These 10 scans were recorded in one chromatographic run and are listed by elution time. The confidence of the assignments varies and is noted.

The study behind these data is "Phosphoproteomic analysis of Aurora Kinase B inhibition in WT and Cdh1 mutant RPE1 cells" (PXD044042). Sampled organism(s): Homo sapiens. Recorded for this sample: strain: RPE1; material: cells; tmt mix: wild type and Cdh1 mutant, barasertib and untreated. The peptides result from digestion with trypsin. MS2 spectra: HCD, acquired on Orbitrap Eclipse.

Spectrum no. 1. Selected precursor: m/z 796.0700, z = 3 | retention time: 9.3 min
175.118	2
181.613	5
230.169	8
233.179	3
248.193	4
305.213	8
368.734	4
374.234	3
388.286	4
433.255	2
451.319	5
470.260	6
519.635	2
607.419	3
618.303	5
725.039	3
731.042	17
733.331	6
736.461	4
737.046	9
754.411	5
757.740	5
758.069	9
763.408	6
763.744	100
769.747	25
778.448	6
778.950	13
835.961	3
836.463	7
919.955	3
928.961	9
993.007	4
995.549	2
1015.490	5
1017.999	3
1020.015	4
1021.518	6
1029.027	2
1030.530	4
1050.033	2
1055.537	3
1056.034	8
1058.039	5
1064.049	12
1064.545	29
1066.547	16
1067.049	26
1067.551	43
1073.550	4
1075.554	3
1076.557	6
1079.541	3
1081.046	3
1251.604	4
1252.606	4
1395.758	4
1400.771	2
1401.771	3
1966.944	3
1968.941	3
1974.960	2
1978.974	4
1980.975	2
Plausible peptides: {"[TMTpro]-S[Phospho]EDDK[TMTpro]EEEERK[TMTpro]": 0.90}
Formula: C78[13C]21H164N19[15N]6O39P
Bond coverage: 6 of 10
Peak identities:
175.118	2	n/a
181.613	5	n/a
230.169	8	n/a
233.179	3	n/a
248.193	4	n/a
305.213	8	tag ion
368.734	4	y3++
374.234	3	n/a
388.286	4	n/a
433.255	2	y4++
451.319	5	y1
470.260	6	n/a
519.635	2	n/a
607.419	3	y2
618.303	5	b3-H3PO4
725.039	3	n/a
731.042	17	n/a
733.331	6	b4-H3PO4
736.461	4	y3
737.046	9	n/a
754.411	5	n/a
757.740	5	n/a
758.069	9	n/a
763.408	6	prec-H3PO4+++
763.744	100	n/a
769.747	25	n/a
778.448	6	y7++
778.950	13	n/a
835.961	3	y8++
836.463	7	n/a
919.955	3	n/a
928.961	9	n/a
993.007	4	n/a
995.549	2	n/a
1015.490	5	n/a
1017.999	3	n/a
1020.015	4	n/a
1021.518	6	n/a
1029.027	2	n/a
1030.530	4	n/a
1050.033	2	n/a
1055.537	3	n/a
1056.034	8	n/a
1058.039	5	n/a
1064.049	12	n/a
1064.545	29	n/a
1066.547	16	n/a
1067.049	26	n/a
1067.551	43	n/a
1073.550	4	n/a
1075.554	3	n/a
1076.557	6	n/a
1079.541	3	n/a
1081.046	3	n/a
1251.604	4	n/a
1252.606	4	n/a
1395.758	4	n/a
1400.771	2	n/a
1401.771	3	n/a
1966.944	3	n/a
1968.941	3	n/a
1974.960	2	n/a
1978.974	4	n/a
1980.975	2	n/a

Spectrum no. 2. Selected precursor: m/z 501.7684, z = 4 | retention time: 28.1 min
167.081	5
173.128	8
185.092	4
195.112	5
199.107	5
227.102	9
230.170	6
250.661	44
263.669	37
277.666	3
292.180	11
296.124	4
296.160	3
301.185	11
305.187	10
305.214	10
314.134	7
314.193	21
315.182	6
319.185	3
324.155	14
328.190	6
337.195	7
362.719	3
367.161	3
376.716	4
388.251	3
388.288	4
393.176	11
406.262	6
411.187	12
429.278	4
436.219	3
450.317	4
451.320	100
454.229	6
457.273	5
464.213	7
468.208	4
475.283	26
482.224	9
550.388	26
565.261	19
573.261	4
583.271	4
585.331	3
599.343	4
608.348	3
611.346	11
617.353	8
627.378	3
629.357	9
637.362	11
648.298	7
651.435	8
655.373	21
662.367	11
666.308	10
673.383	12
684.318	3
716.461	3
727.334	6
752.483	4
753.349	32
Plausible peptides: {"[TMTpro]-TS[Phospho]PTPPESATTVK[TMTpro]": 0.98}
Formula: C72[13C]14H145N16[15N]4O31P
Bond coverage: 7 of 12
Peak identities:
167.081	5	n/a
173.128	8	n/a
185.092	4	n/a
195.112	5	n/a
199.107	5	n/a
227.102	9	n/a
230.170	6	n/a
250.661	44	n/a
263.669	37	n/a
277.666	3	n/a
292.180	11	n/a
296.124	4	int. PES-H2O
296.160	3	int. PTP
301.185	11	n/a
305.187	10	n/a
305.214	10	tag ion
314.134	7	int. PES
314.193	21	n/a
315.182	6	n/a
319.185	3	n/a
324.155	14	int. PPE
328.190	6	n/a
337.195	7	n/a
362.719	3	n/a
367.161	3	n/a
376.716	4	n/a
388.251	3	n/a
388.288	4	n/a
393.176	11	n/a
406.262	6	b1
411.187	12	int. PPES
429.278	4	n/a
436.219	3	n/a
450.317	4	n/a
451.320	100	y1
454.229	6	n/a
457.273	5	n/a
464.213	7	n/a
468.208	4	n/a
475.283	26	b2-H3PO4
482.224	9	int. PPESA
550.388	26	y2
565.261	19	n/a
573.261	4	b2
583.271	4	int. PPESAT
585.331	3	n/a
599.343	4	n/a
608.348	3	y9-H2O++
611.346	11	n/a
617.353	8	y9++
627.378	3	n/a
629.357	9	n/a
637.362	11	n/a
648.298	7	n/a
651.435	8	y3
655.373	21	n/a
662.367	11	n/a
666.308	10	n/a
673.383	12	b4-H3PO4
684.318	3	n/a
716.461	3	n/a
727.334	6	n/a
752.483	4	y4
753.349	32	b4-H2O

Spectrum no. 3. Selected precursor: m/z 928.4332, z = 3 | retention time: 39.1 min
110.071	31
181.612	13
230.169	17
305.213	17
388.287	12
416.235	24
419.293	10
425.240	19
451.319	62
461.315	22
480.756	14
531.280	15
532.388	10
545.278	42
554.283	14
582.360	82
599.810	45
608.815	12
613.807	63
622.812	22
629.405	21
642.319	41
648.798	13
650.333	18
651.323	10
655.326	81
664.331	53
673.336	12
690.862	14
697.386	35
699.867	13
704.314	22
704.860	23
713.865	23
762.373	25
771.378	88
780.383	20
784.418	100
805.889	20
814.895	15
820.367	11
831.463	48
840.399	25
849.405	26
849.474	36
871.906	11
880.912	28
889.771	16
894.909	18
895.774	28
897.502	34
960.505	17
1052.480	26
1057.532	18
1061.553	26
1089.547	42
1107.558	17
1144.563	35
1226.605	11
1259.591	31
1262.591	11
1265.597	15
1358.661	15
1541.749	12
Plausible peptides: {"[TMTpro]-RVS[Phospho]SDEEHTVDSC[Carbamidomethyl]ISDMK[TMTpro]": 0.50, "[TMTpro]-RVSS[Phospho]DEEHTVDSC[Carbamidomethyl]ISDMK[TMTpro]": 0.30, "[TMTpro]-RVSSDEEHT[Phospho]VDSC[Carbamidomethyl]ISDMK[TMTpro]": 0.20}
Peak identities for the first candidate:
110.071	31	imm(H)
181.612	13	n/a
230.169	17	n/a
305.213	17	tag ion
388.287	12	n/a
416.235	24	b5-H3PO4++
419.293	10	n/a
425.240	19	n/a
451.319	62	y1
461.315	22	b1
480.756	14	b6-H3PO4++
531.280	15	n/a
532.388	10	a2
545.278	42	b7-H3PO4++
554.283	14	n/a
582.360	82	y2
599.810	45	n/a
608.815	12	n/a
613.807	63	b8-H3PO4++
622.812	22	n/a
629.405	21	b3-H3PO4
642.319	41	n/a
648.798	13	n/a
650.333	18	n/a
651.323	10	n/a
655.326	81	n/a
664.331	53	b9-H3PO4++
673.336	12	n/a
690.862	14	n/a
697.386	35	y3
699.867	13	n/a
704.314	22	b9-H2O++
704.860	23	n/a
713.865	23	b10-H3PO4++
762.373	25	n/a
771.378	88	b11-H3PO4++
780.383	20	n/a
784.418	100	y4
805.889	20	n/a
814.895	15	b12-H3PO4++
820.367	11	b11++
831.463	48	b5-H3PO4
840.399	25	n/a
849.405	26	n/a
849.474	36	n/a
871.906	11	n/a
880.912	28	n/a
889.771	16	n/a
894.909	18	b13-H3PO4++
895.774	28	prec-H3PO4+++
897.502	34	y5
960.505	17	b6-H3PO4
1052.480	26	b16-H3PO4++
1057.532	18	y6
1061.553	26	n/a
1089.547	42	b7-H3PO4
1107.558	17	n/a
1144.563	35	y7
1226.605	11	b8-H3PO4
1259.591	31	y8
1262.591	11	n/a
1265.597	15	n/a
1358.661	15	y9
1541.749	12	b11-H3PO4

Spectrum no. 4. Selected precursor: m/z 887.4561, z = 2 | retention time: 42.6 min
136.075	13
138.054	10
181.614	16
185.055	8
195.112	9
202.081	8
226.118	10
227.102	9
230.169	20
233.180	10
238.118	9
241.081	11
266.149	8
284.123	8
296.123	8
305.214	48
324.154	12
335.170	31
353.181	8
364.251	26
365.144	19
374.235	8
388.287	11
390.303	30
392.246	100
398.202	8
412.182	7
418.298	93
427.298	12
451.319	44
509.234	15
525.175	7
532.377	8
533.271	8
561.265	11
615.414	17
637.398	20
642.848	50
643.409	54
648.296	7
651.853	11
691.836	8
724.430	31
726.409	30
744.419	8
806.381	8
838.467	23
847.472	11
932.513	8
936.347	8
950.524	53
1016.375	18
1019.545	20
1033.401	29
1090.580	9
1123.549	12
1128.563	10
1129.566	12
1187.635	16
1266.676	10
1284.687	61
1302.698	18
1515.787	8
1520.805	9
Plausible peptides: {"[TMTpro]-SPPAS[Phospho]PESWK[TMTpro]": 0.99}
Formula: C65[13C]14H123N14[15N]4O25P
Bond coverage: 5 of 9
Peak identities:
136.075	13	n/a
138.054	10	n/a
181.614	16	n/a
185.055	8	n/a
195.112	9	int. PP
202.081	8	n/a
226.118	10	n/a
227.102	9	int. PE
230.169	20	n/a
233.180	10	n/a
238.118	9	n/a
241.081	11	n/a
266.149	8	int. PPA
284.123	8	n/a
296.123	8	n/a
305.214	48	tag ion
324.154	12	n/a
335.170	31	n/a
353.181	8	n/a
364.251	26	a1
365.144	19	n/a
374.235	8	n/a
388.287	11	n/a
390.303	30	n/a
392.246	100	b1
398.202	8	n/a
412.182	7	n/a
418.298	93	n/a
427.298	12	n/a
451.319	44	y1
509.234	15	n/a
525.175	7	n/a
532.377	8	n/a
533.271	8	n/a
561.265	11	n/a
615.414	17	n/a
637.398	20	y2
642.848	50	y9-H3PO4++
643.409	54	n/a
648.296	7	n/a
651.853	11	n/a
691.836	8	y9++
724.430	31	y3
726.409	30	b5-H3PO4
744.419	8	n/a
806.381	8	b5-H2O
838.467	23	prec-H3PO4++
847.472	11	n/a
932.513	8	y5-H2O
936.347	8	n/a
950.524	53	y5
1016.375	18	n/a
1019.545	20	y6-H3PO4
1033.401	29	n/a
1090.580	9	y7-H3PO4
1123.549	12	n/a
1128.563	10	n/a
1129.566	12	n/a
1187.635	16	y8-H3PO4
1266.676	10	n/a
1284.687	61	y9-H3PO4
1302.698	18	n/a
1515.787	8	n/a
1520.805	9	n/a

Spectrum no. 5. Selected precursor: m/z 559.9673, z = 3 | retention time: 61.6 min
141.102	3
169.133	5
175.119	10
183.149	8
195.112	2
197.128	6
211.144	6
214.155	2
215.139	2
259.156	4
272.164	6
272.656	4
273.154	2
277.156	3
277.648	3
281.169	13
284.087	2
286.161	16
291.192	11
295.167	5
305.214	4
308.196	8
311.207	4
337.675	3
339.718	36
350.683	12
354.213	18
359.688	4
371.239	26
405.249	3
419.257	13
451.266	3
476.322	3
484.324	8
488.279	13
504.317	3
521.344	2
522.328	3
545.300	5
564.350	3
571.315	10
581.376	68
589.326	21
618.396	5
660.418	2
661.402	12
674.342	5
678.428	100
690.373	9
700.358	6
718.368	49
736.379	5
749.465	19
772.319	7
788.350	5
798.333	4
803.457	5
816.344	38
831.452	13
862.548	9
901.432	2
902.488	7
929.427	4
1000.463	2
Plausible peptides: {"[TMTpro]-NS[Phospho]TELAPPLPVR": 0.95}
Formula: C65[13C]7H122N17[15N]2O24P
Bond coverage: 8 of 11
Peak identities:
141.102	3	n/a
169.133	5	int. PV-CO
175.119	10	y1
183.149	8	int. PL-CO
195.112	2	int. PP
197.128	6	int. PV
211.144	6	int. PL
214.155	2	n/a
215.139	2	n/a
259.156	4	n/a
272.164	6	n/a
272.656	4	n/a
273.154	2	n/a
277.156	3	n/a
277.648	3	n/a
281.169	13	n/a
284.087	2	n/a
286.161	16	n/a
291.192	11	y5++
295.167	5	n/a
305.214	4	tag ion
308.196	8	int. PPL
311.207	4	n/a
337.675	3	n/a
339.718	36	y6++
350.683	12	n/a
354.213	18	y3-NH3
359.688	4	n/a
371.239	26	y3
405.249	3	int. PPLP
419.257	13	b1
451.266	3	n/a
476.322	3	n/a
484.324	8	y4
488.279	13	b2-H3PO4
504.317	3	int. PPLPV
521.344	2	n/a
522.328	3	n/a
545.300	5	n/a
564.350	3	y5-NH3
571.315	10	n/a
581.376	68	y5
589.326	21	b3-H3PO4
618.396	5	n/a
660.418	2	n/a
661.402	12	y6-NH3
674.342	5	n/a
678.428	100	y6
690.373	9	n/a
700.358	6	n/a
718.368	49	b4-H3PO4
736.379	5	n/a
749.465	19	y7
772.319	7	n/a
788.350	5	a4
798.333	4	b4-H2O
803.457	5	n/a
816.344	38	b4
831.452	13	b5-H3PO4
862.548	9	y8
901.432	2	a5
902.488	7	b6-H3PO4
929.427	4	b5
1000.463	2	b6

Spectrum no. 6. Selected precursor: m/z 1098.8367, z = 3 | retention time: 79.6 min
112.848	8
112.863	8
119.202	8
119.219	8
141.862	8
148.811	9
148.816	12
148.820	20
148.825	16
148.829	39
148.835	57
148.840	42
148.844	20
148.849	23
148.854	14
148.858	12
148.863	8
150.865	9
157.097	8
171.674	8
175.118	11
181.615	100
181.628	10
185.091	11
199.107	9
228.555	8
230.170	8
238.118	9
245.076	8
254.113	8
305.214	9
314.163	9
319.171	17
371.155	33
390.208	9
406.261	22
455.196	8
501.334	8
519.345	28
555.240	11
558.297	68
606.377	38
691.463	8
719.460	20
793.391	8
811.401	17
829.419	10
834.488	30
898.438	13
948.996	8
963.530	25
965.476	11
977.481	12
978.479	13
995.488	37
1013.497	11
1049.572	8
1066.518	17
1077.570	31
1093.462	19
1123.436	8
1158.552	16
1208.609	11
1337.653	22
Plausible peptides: {"[TMTpro]-TISIDENMEPSPTGDFYPSPSS[Phospho]PAAGSR": 0.75, "[TMTpro]-TISIDENMEPSPTGDFYPS[Phospho]PSSPAAGSR": 0.15, "[TMTpro]-TISIDENMEPSPTGDFYPSPS[Phospho]SPAAGSR": 0.10}
Peak identities for the first candidate:
112.848	8	n/a
112.863	8	n/a
119.202	8	n/a
119.219	8	n/a
141.862	8	n/a
148.811	9	n/a
148.816	12	n/a
148.820	20	n/a
148.825	16	n/a
148.829	39	n/a
148.835	57	n/a
148.840	42	n/a
148.844	20	n/a
148.849	23	n/a
148.854	14	n/a
148.858	12	n/a
148.863	8	n/a
150.865	9	n/a
157.097	8	int. PS-CO
171.674	8	n/a
175.118	11	y1
181.615	100	n/a
181.628	10	n/a
185.091	11	int. PS
199.107	9	int. PT
228.555	8	n/a
230.170	8	n/a
238.118	9	n/a
245.076	8	int. DE
254.113	8	n/a
305.214	9	tag ion
314.163	9	y7-H3PO4++
319.171	17	y3
371.155	33	int. PTGD
390.208	9	y4
406.261	22	b1
455.196	8	y9++
501.334	8	b2-H2O
519.345	28	b2
555.240	11	int. PSPTGD
558.297	68	y6
606.377	38	b3
691.463	8	a4
719.460	20	b4
793.391	8	n/a
811.401	17	y9-H3PO4
829.419	10	n/a
834.488	30	b5
898.438	13	y10-H3PO4
948.996	8	n/a
963.530	25	b6
965.476	11	n/a
977.481	12	n/a
978.479	13	n/a
995.488	37	y11-H3PO4
1013.497	11	n/a
1049.572	8	a7
1066.518	17	n/a
1077.570	31	b7
1093.462	19	y11
1123.436	8	n/a
1158.552	16	y12-H3PO4
1208.609	11	b8
1337.653	22	b9

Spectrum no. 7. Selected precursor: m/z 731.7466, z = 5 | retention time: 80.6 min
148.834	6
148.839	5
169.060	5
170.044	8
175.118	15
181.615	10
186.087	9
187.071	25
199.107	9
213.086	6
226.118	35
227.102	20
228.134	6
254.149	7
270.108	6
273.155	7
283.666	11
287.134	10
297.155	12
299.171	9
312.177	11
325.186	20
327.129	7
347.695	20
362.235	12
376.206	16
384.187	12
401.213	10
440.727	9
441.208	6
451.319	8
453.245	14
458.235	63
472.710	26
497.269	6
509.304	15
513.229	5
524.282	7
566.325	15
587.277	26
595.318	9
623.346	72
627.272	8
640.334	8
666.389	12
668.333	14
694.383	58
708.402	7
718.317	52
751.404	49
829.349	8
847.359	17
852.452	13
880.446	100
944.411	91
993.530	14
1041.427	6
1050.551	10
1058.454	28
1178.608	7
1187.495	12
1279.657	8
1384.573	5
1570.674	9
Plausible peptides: {"[TMTpro]-GFGGAGELGQTPQVQAALSVS[Phospho]QENPEMEGPER": 0.80, "[TMTpro]-GFGGAGELGQTPQVQAALS[Phospho]VSQENPEMEGPER": 0.20}
Peak identities for the first candidate:
148.834	6	n/a
148.839	5	n/a
169.060	5	int. GE-H2O
170.044	8	n/a
175.118	15	y1
181.615	10	n/a
186.087	9	int. GQ
187.071	25	int. GE
199.107	9	int. TP
213.086	6	n/a
226.118	35	int. PQ
227.102	20	int. PE
228.134	6	int. QV
254.149	7	n/a
270.108	6	n/a
273.155	7	n/a
283.666	11	n/a
287.134	10	y2-NH3
297.155	12	n/a
299.171	9	int. LGQ
312.177	11	n/a
325.186	20	int. PQV
327.129	7	n/a
347.695	20	n/a
362.235	12	b1
376.206	16	n/a
384.187	12	y3-NH3
401.213	10	y3
440.727	9	n/a
441.208	6	y4-NH3
451.319	8	n/a
453.245	14	int. PQVQ
458.235	63	y4
472.710	26	y8++
497.269	6	n/a
509.304	15	b2
513.229	5	n/a
524.282	7	int. PQVQA
566.325	15	b3
587.277	26	y5
595.318	9	int. PQVQAA
623.346	72	b4
627.272	8	n/a
640.334	8	n/a
666.389	12	a5
668.333	14	n/a
694.383	58	b5
708.402	7	n/a
718.317	52	y6
751.404	49	b6
829.349	8	y7-H2O
847.359	17	y7
852.452	13	a7
880.446	100	b7
944.411	91	y8
993.530	14	b8
1041.427	6	y9-NH3
1050.551	10	b9
1058.454	28	y9
1178.608	7	b10
1187.495	12	y10
1279.657	8	b11
1384.573	5	y12-H3PO4
1570.674	9	y14-H3PO4

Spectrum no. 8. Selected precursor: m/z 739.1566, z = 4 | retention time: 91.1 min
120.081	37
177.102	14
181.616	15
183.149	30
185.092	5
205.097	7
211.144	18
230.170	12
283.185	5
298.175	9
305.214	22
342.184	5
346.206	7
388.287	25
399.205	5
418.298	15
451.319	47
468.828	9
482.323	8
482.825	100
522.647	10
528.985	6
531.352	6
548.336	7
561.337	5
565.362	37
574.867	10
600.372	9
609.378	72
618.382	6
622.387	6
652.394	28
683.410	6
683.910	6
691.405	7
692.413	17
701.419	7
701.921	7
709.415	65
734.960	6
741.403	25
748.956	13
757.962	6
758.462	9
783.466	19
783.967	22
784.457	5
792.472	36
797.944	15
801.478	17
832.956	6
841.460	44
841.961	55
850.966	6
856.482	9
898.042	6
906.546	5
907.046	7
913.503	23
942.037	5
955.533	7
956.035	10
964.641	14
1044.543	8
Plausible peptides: {"[TMTpro]-LGGK[TMTpro]PSS[Phospho]PSLSPLMGFGSNK[TMTpro]": 0.90, "[TMTpro]-LGGK[TMTpro]PSSPS[Phospho]LSPLMGFGSNK[TMTpro]": 0.05}
Formula: C110[13C]21H217N26[15N]6O39PS
Bond coverage: 11 of 19
Peak identities for the first candidate:
120.081	37	imm(F)
177.102	14	int. GF-CO
181.616	15	n/a
183.149	30	int. PL-CO
185.092	5	int. PS
205.097	7	int. GF
211.144	18	int. PL
230.170	12	n/a
283.185	5	y2++
298.175	9	int. PSL
305.214	22	tag ion
342.184	5	int. PLM
346.206	7	y4-H2O++
388.287	25	n/a
399.205	5	int. PLMG
418.298	15	b1
451.319	47	y1
468.828	9	n/a
482.323	8	n/a
482.825	100	b4++
522.647	10	n/a
528.985	6	n/a
531.352	6	b5++
548.336	7	y2-NH3
561.337	5	n/a
565.362	37	y2
574.867	10	b6++
600.372	9	n/a
609.378	72	b7-H3PO4++
618.382	6	n/a
622.387	6	n/a
652.394	28	y3
683.410	6	n/a
683.910	6	n/a
691.405	7	y4-H2O
692.413	17	n/a
701.419	7	b9-H3PO4++
701.921	7	b9-H3PO4++ 13C
709.415	65	y4
734.960	6	n/a
741.403	25	b9-H2O++
748.956	13	n/a
757.962	6	b10-H3PO4++
758.462	9	b10-H3PO4++ 13C
783.466	19	n/a
783.967	22	n/a
784.457	5	n/a
792.472	36	n/a
797.944	15	b10-H2O++
801.478	17	b11-H3PO4++
832.956	6	n/a
841.460	44	b11-H2O++
841.961	55	b11-H2O++ 13C
850.966	6	n/a
856.482	9	y5
898.042	6	n/a
906.546	5	b13-H3PO4++
907.046	7	b13-H3PO4++ 13C
913.503	23	y6
942.037	5	n/a
955.533	7	b13++
956.035	10	b13++ 13C
964.641	14	b4
1044.543	8	y7

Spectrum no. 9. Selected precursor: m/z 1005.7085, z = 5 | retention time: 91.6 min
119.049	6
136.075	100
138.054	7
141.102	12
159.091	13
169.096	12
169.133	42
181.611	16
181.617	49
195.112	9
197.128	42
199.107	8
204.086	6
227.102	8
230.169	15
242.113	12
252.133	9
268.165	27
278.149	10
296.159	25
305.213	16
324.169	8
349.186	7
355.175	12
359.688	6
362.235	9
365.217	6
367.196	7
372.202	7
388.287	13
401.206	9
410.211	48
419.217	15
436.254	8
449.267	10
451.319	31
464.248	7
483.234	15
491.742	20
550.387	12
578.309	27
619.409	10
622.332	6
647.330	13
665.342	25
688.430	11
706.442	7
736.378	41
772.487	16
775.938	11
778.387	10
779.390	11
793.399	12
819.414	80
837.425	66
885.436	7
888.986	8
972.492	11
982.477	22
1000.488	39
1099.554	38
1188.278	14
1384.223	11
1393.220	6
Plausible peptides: {"[TMTpro]-GSESATYVPVAPPTPAWQPEIK[TMTpro]PEPAWHDQDETSS[Phospho]VK[TMTpro]": 0.70, "[TMTpro]-GSESATYVPVAPPTPAWQPEIK[TMTpro]PEPAWHDQDETS[Phospho]SVK[TMTpro]": 0.15, "anything else": 0.15}
Peak identities for the first candidate:
119.049	6	n/a
136.075	100	imm(Y)
138.054	7	n/a
141.102	12	int. AP-CO
159.091	13	imm(W)
169.096	12	int. AP
169.133	42	int. VP-CO
181.611	16	n/a
181.617	49	n/a
195.112	9	int. PP
197.128	42	int. VP
199.107	8	int. PT
204.086	6	n/a
227.102	8	int. PE
230.169	15	n/a
242.113	12	n/a
252.133	9	n/a
268.165	27	int. PVA
278.149	10	int. PPT-H2O
296.159	25	int. PPT
305.213	16	tag ion
324.169	8	n/a
349.186	7	n/a
355.175	12	int. PAW
359.688	6	n/a
362.235	9	b1
365.217	6	int. PVAP
367.196	7	int. APPT
372.202	7	n/a
388.287	13	n/a
401.206	9	n/a
410.211	48	n/a
419.217	15	n/a
436.254	8	n/a
449.267	10	b2
451.319	31	y1
464.248	7	int. PPTPA
483.234	15	int. PAWQ
491.742	20	n/a
550.387	12	y2
578.309	27	b3
619.409	10	y3-H3PO4
622.332	6	n/a
647.330	13	b4-H2O
665.342	25	b4
688.430	11	n/a
706.442	7	y4-H3PO4
736.378	41	b5
772.487	16	int. PEIK[TMTpro]
775.938	11	n/a
778.387	10	n/a
779.390	11	n/a
793.399	12	n/a
819.414	80	b6-H2O
837.425	66	b6
885.436	7	n/a
888.986	8	n/a
972.492	11	a7
982.477	22	b7-H2O
1000.488	39	b7
1099.554	38	b8
1188.278	14	n/a
1384.223	11	n/a
1393.220	6	n/a

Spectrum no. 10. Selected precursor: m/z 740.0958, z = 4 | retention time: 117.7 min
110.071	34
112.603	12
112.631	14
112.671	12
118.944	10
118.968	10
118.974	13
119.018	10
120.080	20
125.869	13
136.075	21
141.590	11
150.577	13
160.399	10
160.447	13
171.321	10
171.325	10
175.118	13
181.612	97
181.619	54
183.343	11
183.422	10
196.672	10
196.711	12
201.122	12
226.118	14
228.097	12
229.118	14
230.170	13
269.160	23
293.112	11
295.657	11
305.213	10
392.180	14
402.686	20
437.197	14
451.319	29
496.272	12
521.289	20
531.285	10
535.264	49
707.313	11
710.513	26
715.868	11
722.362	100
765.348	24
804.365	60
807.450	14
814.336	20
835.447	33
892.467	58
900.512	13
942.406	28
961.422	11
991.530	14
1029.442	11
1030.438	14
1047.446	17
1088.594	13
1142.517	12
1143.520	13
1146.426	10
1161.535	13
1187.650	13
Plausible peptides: {"[TMTpro]-SESGGLGVSMVEYVLSSS[Phospho]PGDSC[Carbamidomethyl]LR": 0.85, "anything else": 0.15}
Formula: C114[13C]7H199N30[15N]2O47PS2
Bond coverage: 9 of 24
Peak identities:
110.071	34	n/a
112.603	12	n/a
112.631	14	n/a
112.671	12	n/a
118.944	10	n/a
118.968	10	n/a
118.974	13	n/a
119.018	10	n/a
120.080	20	n/a
125.869	13	n/a
136.075	21	imm(Y)
141.590	11	n/a
150.577	13	n/a
160.399	10	n/a
160.447	13	n/a
171.321	10	n/a
171.325	10	n/a
175.118	13	y1
181.612	97	n/a
181.619	54	n/a
183.343	11	n/a
183.422	10	n/a
196.672	10	n/a
196.711	12	n/a
201.122	12	n/a
226.118	14	n/a
228.097	12	n/a
229.118	14	n/a
230.170	13	n/a
269.160	23	n/a
293.112	11	n/a
295.657	11	n/a
305.213	10	tag ion
392.180	14	int. VEY
402.686	20	y7++
437.197	14	y8-H3PO4++
451.319	29	n/a
496.272	12	n/a
521.289	20	b2
531.285	10	n/a
535.264	49	y4
707.313	11	y6
710.513	26	n/a
715.868	11	n/a
722.362	100	b5
765.348	24	n/a
804.365	60	y7
807.450	14	a6
814.336	20	n/a
835.447	33	b6
892.467	58	b7
900.512	13	n/a
942.406	28	n/a
961.422	11	n/a
991.530	14	b8
1029.442	11	n/a
1030.438	14	n/a
1047.446	17	y10-H3PO4
1088.594	13	n/a
1142.517	12	n/a
1143.520	13	n/a
1146.426	10	n/a
1161.535	13	n/a
1187.650	13	n/a